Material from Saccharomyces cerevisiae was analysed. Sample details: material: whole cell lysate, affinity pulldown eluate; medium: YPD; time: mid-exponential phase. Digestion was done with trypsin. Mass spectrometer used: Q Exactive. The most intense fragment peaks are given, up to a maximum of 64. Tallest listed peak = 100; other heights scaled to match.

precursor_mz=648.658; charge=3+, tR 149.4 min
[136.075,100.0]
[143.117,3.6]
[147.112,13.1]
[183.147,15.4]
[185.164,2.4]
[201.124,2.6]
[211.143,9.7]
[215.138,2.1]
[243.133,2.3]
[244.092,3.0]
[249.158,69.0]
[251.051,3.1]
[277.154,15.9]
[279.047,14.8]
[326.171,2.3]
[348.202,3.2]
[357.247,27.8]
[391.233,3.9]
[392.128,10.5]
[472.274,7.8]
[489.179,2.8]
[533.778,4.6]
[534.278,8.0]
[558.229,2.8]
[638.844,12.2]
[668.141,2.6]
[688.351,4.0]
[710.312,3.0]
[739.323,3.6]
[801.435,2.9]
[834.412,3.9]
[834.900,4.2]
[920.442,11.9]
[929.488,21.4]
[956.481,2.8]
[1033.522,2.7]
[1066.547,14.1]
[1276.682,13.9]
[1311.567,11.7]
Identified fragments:
y1: 147.112
y3: 357.247
y4: 472.274
y6: 688.351
y7: 801.435
y9: 929.488
y10: 1066.547
y10²⁺: 533.778
y12: 1276.682
y12²⁺: 638.844
y15²⁺: 834.412
b2: 277.154
a2: 249.158
int LP-CO: 183.147
int LP: 211.143
int IT: 215.138
int EL: 243.133
int C[+45.9877]E-CO: 251.051
int C[+45.9877]E: 279.047
int DPI: 326.171
int PIH: 348.202
int LC[+45.9877]E: 392.128
int C[+45.9877]ELP: 489.179
immonium Y: 136.075
Best candidate: YLC[+45.9877]ELPIHGAITDDPIK
Reliability: confident, 99%
Mods: methylthio (MMTS) blocking on C3
Elemental formula: C87H138N20O26S2
Matched intensity: 85%
Bonds covered: 9 of 16
Source protein: Phosphatidylglycerol phospholipase C (PGC1, Q08959)
Organism: Saccharomyces cerevisiae
Neutral mass: 1942.952 Da